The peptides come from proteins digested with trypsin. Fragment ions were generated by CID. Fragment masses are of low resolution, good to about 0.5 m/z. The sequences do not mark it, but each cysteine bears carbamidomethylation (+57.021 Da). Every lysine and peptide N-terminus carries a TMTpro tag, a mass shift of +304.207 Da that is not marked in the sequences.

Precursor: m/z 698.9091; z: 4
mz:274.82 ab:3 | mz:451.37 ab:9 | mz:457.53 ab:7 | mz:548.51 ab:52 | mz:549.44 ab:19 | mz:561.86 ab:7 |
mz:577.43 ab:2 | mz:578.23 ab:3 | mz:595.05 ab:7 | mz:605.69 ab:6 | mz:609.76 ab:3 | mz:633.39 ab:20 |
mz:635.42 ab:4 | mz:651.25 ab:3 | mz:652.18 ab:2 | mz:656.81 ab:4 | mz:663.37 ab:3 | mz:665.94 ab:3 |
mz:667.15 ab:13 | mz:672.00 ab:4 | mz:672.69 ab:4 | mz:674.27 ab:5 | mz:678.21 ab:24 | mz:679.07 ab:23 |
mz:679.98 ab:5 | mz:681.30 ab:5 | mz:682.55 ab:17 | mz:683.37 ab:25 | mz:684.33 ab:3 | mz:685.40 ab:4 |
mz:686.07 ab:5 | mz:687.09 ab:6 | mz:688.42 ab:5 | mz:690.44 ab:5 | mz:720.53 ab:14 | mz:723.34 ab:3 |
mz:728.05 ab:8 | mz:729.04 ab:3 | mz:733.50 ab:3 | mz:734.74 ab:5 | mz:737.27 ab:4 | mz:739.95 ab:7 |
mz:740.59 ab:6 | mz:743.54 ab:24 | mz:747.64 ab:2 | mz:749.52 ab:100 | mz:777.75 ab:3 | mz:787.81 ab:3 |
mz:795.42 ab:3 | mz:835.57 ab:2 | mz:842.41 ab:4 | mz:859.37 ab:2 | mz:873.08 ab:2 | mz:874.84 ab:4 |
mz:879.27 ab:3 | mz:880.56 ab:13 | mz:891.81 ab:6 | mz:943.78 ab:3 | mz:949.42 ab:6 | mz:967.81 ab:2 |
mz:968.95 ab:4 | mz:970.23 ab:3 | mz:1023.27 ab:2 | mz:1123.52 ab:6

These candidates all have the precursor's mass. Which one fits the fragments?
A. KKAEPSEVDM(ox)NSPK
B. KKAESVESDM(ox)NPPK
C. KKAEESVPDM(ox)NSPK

Option A: KKAEPSEVDM(ox)NSPK. Match counts for b and y ions: 21 for A, 13 for B and 17 for C.

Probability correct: 0.99
Peak annotations:
451.37 y1
548.51 y2
635.42 y3
749.52 y4
633.39 b9+++
682.55 b10+++
720.53 b11+++
549.44 y2 isotope